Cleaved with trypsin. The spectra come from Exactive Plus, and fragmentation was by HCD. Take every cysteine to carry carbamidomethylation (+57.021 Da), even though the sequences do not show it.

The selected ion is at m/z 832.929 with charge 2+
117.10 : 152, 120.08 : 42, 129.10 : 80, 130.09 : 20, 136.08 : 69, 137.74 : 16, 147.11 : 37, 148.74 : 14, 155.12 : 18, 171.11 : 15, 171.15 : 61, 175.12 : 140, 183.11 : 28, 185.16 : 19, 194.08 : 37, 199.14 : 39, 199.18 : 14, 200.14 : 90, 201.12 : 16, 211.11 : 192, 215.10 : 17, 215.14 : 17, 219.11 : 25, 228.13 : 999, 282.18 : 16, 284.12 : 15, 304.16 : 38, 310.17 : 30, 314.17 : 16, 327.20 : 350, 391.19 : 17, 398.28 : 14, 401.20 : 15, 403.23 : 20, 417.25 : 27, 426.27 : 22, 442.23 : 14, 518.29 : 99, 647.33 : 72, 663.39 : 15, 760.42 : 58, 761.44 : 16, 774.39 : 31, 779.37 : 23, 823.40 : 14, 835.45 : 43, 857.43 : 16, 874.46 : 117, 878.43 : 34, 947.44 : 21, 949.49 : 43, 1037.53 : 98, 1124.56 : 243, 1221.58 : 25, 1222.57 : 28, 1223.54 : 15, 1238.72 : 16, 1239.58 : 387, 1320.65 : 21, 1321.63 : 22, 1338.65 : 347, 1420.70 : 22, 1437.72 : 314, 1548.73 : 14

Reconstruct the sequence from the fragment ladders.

Charge 2+ and m/z 832.929 put the neutral mass of the precursor at 1663.843 Da.

y series read C-terminus first; origin at water plus a proton (19.018):
y1 175.12: +156.10 = R
y2 304.16: +129.04 = E
y3 417.25: +113.09 = L/I
y4 518.29: +101.04 = T
y5 647.33: +129.04 = E
y6 760.42: +113.09 = L/I
y7 874.46: +114.04 = N
y8 1037.53: +163.07 = Y
y9 1124.56: +87.03 = S
y10 1239.58: +115.02 = D
y11 1338.65: +99.07 = V
y12 1437.72: +99.07 = V
End of the y ladder to MH+: 227.13 = perhaps A + R, or L/I + N, or Q + V (order unknown)

b ions: N-terminus first, starting mass one proton (1.007):
b2 228.13: +227.12 = perhaps A + R, or L/I + N, or Q + V (order unknown)
b3 327.20: +99.07 = V
b4 426.27: +99.07 = V

From these steps alone: {227.12}VVDSYNLETLER. L is written for L/I.

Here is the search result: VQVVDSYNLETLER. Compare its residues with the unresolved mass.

227.12: VQ, 227.127 by calculation
Whole peptide: calculated 1663.842 Da, measured 1663.843.

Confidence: 99%
Fragment ions:
  175.12 y1
  304.16 y2
  417.25 y3
  518.29 y4
  647.33 y5
  760.42 y6
  874.46 y7
  1037.53 y8
  1124.56 y9
  1239.58 y10
  1338.65 y11
  1437.72 y12
  228.13 b2
  327.20 b3
  426.27 b4
  857.43 y7-17
  1221.58 y10-18
  1222.57 y10-17
  1320.65 y11-18
  1321.63 y11-17
  1420.70 y12-17
  774.39 y13-18(2+)
  211.11 b2-17
  310.17 b3-17
  200.14 a2
  398.28 a4
  171.15 int VV-28
  199.14 int VV
  215.10 int VD
  215.14 int TL
  391.19 int YNL
  401.20 int VVDS
  442.23 int QVVD
  136.08 Imm-Y